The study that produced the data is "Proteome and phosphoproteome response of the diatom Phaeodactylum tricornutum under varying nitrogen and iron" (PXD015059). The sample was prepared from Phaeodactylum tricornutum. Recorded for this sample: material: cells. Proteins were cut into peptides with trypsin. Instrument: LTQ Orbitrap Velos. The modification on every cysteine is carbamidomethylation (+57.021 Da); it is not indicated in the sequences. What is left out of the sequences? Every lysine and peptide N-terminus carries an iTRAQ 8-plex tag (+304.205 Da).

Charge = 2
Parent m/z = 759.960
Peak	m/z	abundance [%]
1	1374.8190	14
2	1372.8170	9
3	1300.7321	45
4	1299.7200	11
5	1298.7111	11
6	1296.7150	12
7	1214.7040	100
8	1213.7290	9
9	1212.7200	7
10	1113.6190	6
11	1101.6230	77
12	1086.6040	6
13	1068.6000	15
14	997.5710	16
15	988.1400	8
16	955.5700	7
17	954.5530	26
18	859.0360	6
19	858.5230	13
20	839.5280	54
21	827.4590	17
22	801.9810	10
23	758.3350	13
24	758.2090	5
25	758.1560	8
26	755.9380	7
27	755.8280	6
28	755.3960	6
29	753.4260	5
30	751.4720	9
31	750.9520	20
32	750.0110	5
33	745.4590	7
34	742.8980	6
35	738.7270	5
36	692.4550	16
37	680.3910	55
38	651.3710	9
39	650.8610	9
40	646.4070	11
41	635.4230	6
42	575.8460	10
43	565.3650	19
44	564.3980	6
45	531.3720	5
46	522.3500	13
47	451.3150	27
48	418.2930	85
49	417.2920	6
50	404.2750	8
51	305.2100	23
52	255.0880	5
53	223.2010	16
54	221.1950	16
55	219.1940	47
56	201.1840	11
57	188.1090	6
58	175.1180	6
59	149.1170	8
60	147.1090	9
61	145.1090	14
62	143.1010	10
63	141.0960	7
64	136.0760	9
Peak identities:
y1: 451.3150
y2: 522.3500
y4: 692.4550
y5: 839.5280
y6: 954.5530
y7: 1101.6230
b1: 418.2930
b2: 565.3650
b3: 680.3910
b4: 827.4590
b6: 997.5710
b7: 1068.6000
parent-H2O^2+: 750.9520
tag ion: 305.2100
Best candidate: IFDFGLAK
Estimated probability: 0.50
Other contenders: LFDFGLAK, 0.50